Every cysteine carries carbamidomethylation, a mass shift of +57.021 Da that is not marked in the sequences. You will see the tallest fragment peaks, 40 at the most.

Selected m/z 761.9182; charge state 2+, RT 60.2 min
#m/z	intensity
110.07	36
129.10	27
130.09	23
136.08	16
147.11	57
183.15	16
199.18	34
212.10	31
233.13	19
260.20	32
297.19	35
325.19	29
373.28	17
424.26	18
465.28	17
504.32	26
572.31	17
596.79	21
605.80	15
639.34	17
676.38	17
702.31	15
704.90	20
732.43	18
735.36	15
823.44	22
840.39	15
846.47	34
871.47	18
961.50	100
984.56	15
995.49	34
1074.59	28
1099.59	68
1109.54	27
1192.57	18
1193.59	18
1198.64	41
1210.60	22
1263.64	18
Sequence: GGPLVDLTHEMLLK (99%)
Elemental formula: C68H115N17O20S
Calculated mass: 1521.8225 Da
Share of listed intensity explained: 44%
Observed mass: 1521.822 Da
Residues whose order the peaks leave open: T8-E10
Ion assignments:
m/z 110.07: imm. H
m/z 129.10: y1-H2O
m/z 130.09: y1-NH3
m/z 147.11: y1
m/z 212.10: b3
m/z 260.20: y2
m/z 297.19: a4
m/z 325.19: b4
m/z 373.28: y3
m/z 424.26: b5
m/z 504.32: y4
m/z 704.90: y12²⁺
m/z 871.47: y7
m/z 984.56: y8
m/z 1099.59: y9
m/z 1263.64: b12

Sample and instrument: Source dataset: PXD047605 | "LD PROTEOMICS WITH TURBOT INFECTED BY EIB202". Biological source: Scophthalmus maximus. Sample details: material: liver lipid droplets; time: 48 hours post-injection; treatment: PBS injection (control). The digest was prepared with trypsin. Measured on Q Exactive HF (HCD).